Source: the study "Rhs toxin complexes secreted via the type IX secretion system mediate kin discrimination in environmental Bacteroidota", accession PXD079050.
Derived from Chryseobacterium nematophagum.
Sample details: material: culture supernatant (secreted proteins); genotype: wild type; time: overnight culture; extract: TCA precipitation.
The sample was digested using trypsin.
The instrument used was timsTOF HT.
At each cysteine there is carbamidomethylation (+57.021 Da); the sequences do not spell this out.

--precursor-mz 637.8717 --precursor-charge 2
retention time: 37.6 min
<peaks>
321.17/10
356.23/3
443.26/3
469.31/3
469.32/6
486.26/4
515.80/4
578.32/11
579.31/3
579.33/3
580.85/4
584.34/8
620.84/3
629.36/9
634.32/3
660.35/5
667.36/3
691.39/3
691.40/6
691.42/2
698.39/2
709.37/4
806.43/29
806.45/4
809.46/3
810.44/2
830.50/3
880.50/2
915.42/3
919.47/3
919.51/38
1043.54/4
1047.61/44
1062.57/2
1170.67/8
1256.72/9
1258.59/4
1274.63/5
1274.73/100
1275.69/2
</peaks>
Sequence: NLKIDISGLSSK, very strong, 99%
Precursor error: +3.7 ppm
Share of listed intensity explained: 74%
Neutral mass: 1273.729 Da
Annotated peaks:
<peaks>
321.17/10 [y3]
356.23/3 [b3]
443.26/3 [none]
469.31/3 [none]
469.32/6 [b4]
486.26/4 [none]
515.80/4 [y10-NH3^2]
578.32/11 [y6]
579.31/3 [none]
579.33/3 [none]
580.85/4 [y11^2]
584.34/8 [b5]
620.84/3 [none]
629.36/9 [prec-NH3^2]
634.32/3 [none]
660.35/5 [none]
667.36/3 [none]
691.39/3 [none]
691.40/6 [y7]
691.42/2 [none]
698.39/2 [none]
709.37/4 [none]
806.43/29 [y8]
806.45/4 [none]
809.46/3 [none]
810.44/2 [none]
830.50/3 [none]
880.50/2 [none]
915.42/3 [none]
919.47/3 [none]
919.51/38 [y9]
1043.54/4 [none]
1047.61/44 [y10]
1062.57/2 [none]
1170.67/8 [none]
1256.72/9 [none]
1258.59/4 [none]
1274.63/5 [none]
1274.73/100 [prec]
1275.69/2 [none]
</peaks>